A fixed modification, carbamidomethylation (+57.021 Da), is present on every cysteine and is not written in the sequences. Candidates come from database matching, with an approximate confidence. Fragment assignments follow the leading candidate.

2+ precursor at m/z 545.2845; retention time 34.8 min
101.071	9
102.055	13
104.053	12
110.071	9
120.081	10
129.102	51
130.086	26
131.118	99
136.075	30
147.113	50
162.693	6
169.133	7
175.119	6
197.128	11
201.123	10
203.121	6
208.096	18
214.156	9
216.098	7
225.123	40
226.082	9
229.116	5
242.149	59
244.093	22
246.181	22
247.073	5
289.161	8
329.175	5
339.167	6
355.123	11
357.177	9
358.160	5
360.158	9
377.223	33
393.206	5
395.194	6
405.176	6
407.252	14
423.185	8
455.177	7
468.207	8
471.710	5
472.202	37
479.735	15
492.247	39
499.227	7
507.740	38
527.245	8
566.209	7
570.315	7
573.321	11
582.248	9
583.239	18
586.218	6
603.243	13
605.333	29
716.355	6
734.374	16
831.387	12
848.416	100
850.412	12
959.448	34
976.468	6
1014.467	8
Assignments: {"y1 +K": 147.113, "y2 +V": 246.181, "y3 +M": 377.223, "y4 +D": 492.247, "y5 +L": 605.333, "y6 +E": 734.374, "y7 +N": 848.416, "y8 +Q": 976.468, "b2 +LQ": 242.149, "y1-H2O": 129.102, "y1-NH3": 130.086, "y7-NH3": 831.387, "y8-NH3": 959.448, "y8-H2O 2+": 479.735, "b2-NH3": 225.123, "b3-NH3": 339.167, "b4-NH3": 468.207, "a2": 214.156, "internal LD-CO": 201.123, "internal NE-CO": 216.098, "internal NE-H2O": 226.082, "internal LD": 229.116, "internal NE": 244.093, "internal DM": 247.073, "internal NEL": 357.177, "internal ELD": 358.160, "internal LDM": 360.158, "internal NELD": 472.202, "imm(Q)": 101.071, "imm(E)": 102.055, "imm(M)": 104.053}
Best hit: LQNELDMVK
Chance of being right: 0.99
Modified residues: none | Elemental formula: C46H80N12O16S | Residues whose order the peaks leave open: none

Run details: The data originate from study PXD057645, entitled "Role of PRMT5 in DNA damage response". Material from Homo sapiens was analysed. Proteolysis was carried out with trypsin. Acquisition details: instrument Orbitrap Exploris 240, fragmentation HCD.